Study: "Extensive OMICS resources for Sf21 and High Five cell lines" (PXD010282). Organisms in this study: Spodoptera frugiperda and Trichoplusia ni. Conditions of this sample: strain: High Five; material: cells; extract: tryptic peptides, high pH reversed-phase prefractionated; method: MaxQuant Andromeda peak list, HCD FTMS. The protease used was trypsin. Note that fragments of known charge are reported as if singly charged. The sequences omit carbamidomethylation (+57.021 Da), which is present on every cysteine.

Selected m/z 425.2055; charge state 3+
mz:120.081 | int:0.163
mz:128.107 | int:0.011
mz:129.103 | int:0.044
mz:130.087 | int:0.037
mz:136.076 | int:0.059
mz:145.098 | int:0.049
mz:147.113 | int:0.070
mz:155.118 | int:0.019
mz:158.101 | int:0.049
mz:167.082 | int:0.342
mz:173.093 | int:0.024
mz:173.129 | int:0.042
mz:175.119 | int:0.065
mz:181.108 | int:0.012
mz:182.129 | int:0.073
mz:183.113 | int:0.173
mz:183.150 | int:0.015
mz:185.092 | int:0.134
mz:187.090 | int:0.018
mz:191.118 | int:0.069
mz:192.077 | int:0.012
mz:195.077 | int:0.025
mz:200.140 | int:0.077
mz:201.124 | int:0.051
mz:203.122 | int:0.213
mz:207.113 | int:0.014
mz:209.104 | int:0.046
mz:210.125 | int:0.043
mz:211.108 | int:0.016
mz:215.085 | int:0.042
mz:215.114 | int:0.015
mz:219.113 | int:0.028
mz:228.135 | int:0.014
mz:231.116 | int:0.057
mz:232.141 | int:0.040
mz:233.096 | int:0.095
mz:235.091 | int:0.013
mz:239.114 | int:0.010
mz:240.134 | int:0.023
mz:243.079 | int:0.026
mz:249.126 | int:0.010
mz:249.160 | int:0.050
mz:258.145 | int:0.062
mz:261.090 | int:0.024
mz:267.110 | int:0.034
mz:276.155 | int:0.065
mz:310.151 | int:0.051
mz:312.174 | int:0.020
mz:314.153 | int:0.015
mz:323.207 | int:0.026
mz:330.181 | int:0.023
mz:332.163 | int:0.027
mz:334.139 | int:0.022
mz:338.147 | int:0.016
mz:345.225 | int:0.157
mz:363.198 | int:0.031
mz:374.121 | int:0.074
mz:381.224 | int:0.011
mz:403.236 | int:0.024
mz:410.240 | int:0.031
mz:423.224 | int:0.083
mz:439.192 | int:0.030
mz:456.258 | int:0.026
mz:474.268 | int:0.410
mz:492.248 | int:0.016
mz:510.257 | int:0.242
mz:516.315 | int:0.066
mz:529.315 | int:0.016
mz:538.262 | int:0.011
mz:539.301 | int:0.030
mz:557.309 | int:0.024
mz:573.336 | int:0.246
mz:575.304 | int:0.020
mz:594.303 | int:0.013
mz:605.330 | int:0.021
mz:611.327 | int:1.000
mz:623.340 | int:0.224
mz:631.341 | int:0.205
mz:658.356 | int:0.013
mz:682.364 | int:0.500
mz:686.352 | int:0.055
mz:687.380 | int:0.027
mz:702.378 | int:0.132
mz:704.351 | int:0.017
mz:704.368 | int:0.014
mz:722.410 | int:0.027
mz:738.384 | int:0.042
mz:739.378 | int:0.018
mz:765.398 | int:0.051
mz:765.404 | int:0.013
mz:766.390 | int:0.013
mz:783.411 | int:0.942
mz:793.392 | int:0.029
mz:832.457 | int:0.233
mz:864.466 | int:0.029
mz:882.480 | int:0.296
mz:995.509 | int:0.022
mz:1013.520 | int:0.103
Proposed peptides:
  EMMVTAHELGR (99%)
Modified residues: none
Molecular formula: C52H88N16O17S2
Theoretical neutral mass: 1272.5955 Da
Precursor mass error: -0.6 ppm
Explained intensity: 57%
Backbone bonds with an ion: 9 of 10
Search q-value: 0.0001
From protein: Spectrin beta chain, non-erythrocytic 1 isoform X1 (LOC113507246, A0A7E5WZP3)
Residues: 2407-2417
Species: Trichoplusia ni
Residues whose order the peaks leave open: E1-M2
Peak labels:
  145.098 int(TA-CO)
  173.093 int(TA)
  173.129 int(VT-CO)
  175.119 y1
  181.108 int(AH-CO)
  183.113 int(VT-H2O)
  201.124 int(VT)
  203.122 int(MV-CO)
  209.104 int(AH)
  215.114 y2-NH3
  231.116 int(MV)
  232.141 y2
  233.096 a2
  239.114 int(HE-CO)
  243.079 b2-H2O
  261.090 b2
  267.110 int(HE)
  310.151 int(TAH)
  314.153 int(MVT-H2O)
  332.163 int(MVT)
  338.147 int(AHE)
  345.225 y3
  374.121 b3-H2O
  439.192 int(TAHE)
  456.258 y4-H2O
  474.268 y4
  594.303 y5-NH3
  611.327 y5
  682.364 y6
  765.398 y7-H2O
  766.390 y7-NH3
  783.411 y7
  864.466 y8-H2O
  882.480 y8
  995.509 y9-H2O
  1013.520 y9